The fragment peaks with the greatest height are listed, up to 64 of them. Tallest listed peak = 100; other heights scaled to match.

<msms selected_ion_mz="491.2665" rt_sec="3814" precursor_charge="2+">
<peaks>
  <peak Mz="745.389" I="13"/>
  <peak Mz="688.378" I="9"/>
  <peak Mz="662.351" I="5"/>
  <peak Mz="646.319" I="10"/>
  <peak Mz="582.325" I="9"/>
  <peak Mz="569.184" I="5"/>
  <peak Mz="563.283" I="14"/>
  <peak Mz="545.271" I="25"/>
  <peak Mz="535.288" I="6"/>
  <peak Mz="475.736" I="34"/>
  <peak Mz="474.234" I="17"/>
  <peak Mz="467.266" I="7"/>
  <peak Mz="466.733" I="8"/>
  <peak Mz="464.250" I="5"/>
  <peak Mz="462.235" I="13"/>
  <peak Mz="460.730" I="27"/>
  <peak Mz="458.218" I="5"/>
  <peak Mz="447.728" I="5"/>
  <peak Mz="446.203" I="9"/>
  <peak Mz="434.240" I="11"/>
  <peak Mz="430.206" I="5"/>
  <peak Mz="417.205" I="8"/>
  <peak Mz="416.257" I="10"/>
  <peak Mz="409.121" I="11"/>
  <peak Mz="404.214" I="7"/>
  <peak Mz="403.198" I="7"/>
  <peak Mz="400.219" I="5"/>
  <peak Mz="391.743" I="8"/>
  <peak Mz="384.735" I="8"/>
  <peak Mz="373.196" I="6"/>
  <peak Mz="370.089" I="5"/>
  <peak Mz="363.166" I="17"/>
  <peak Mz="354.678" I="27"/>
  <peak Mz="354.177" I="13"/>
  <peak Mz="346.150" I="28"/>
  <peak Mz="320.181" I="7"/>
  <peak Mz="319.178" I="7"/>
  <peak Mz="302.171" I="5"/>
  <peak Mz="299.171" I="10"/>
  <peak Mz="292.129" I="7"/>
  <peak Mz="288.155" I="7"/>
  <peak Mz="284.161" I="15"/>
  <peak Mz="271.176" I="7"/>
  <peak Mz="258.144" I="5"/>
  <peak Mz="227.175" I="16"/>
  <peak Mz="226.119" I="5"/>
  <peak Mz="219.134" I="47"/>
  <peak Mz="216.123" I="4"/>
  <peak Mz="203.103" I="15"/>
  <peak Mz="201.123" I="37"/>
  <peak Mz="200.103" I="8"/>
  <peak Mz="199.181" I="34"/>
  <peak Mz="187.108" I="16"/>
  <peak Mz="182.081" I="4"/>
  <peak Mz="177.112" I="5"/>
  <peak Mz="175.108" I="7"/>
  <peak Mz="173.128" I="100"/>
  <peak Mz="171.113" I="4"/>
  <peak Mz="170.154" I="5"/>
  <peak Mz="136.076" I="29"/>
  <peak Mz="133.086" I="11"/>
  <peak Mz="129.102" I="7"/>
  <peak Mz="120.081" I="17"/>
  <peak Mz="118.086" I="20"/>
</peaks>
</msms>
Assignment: SLYGAAVTTV - 99%
Modified residues: none
Formula: C44H72N10O15
Precursor error: +0.6 ppm
Backbone bonds with an ion: 5 of 9
Source protein: Aldehyde oxidase (AOX1, Q06278)
Location: 80-89
Residues the ladder does not order: S1-L2, Y3-A6
Assignments:
m/z 173.128: a(2)
m/z 219.134: y(2)
m/z 201.123: b(2)
m/z 136.076: imm. Y
m/z 545.271: b(6)-H2O
m/z 118.086: y(1)
m/z 363.166: internal YGAA
m/z 474.234: b(5)-H2O
m/z 563.283: b(6)
m/z 745.389: b(8)-H2O
m/z 299.171: internal GAAV
m/z 200.103: internal GAA
m/z 403.198: b(4)-H2O
m/z 292.129: internal YGA
m/z 320.181: y(3)
m/z 535.288: a(6)
m/z 662.351: b(7)
m/z 302.171: y(3)-H2O

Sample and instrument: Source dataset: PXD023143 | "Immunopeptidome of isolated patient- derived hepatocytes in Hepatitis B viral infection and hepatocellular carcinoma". The sample derives from Homo sapiens. Protease digestion: not performed. Fragmentation was carried out by HCD, with Orbitrap Fusion Lumos as the instrument.